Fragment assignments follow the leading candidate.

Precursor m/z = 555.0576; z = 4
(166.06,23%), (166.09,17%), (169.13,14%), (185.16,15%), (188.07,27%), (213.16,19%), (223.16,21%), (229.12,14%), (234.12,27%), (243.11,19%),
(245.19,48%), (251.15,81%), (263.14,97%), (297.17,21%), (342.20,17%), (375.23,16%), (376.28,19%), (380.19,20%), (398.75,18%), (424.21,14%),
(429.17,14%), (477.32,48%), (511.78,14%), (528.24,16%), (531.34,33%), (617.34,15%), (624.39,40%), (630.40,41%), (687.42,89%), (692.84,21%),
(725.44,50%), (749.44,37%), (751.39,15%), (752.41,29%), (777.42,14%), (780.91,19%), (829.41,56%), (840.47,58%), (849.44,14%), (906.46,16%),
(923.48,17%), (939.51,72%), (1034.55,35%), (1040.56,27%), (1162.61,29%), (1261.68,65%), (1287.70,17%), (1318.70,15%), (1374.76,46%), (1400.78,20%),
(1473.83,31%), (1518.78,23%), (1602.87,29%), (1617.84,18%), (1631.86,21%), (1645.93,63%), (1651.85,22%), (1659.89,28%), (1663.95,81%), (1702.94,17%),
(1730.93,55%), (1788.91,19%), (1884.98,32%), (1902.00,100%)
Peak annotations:
223.16: a2
243.11: internal NAG
245.19: y2
251.15: b2
342.20: internal LVE
380.19: b3
849.44: b7
906.46: b8
939.51: y10-NH3
1034.55: b9
1162.61: b10
1261.68: b11
1374.76: b12
1473.83: b13
1602.87: b14
1659.89: b15
1702.94: a16
1730.93: b16
1884.98: b18-NH3
1902.00: b18
Call: IHEQRNAGKQVLVEGANGALL, 0.99
Modifications: none
Formula: C95H161N31O30
Precursor error: -0.6 ppm
Matched intensity: 37%
Bonds covered: 14 of 20
From protein: Adenylosuccinate synthetase (adss-1, P91134)
Neutral mass: 2216.201 Da

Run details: Taxonomy: Caenorhabditis elegans. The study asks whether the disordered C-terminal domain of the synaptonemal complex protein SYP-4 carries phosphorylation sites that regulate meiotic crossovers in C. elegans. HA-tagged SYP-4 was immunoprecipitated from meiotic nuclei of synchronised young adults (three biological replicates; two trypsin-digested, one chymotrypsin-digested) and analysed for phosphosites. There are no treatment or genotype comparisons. The protein sample was treated with chymotrypsin for digestion.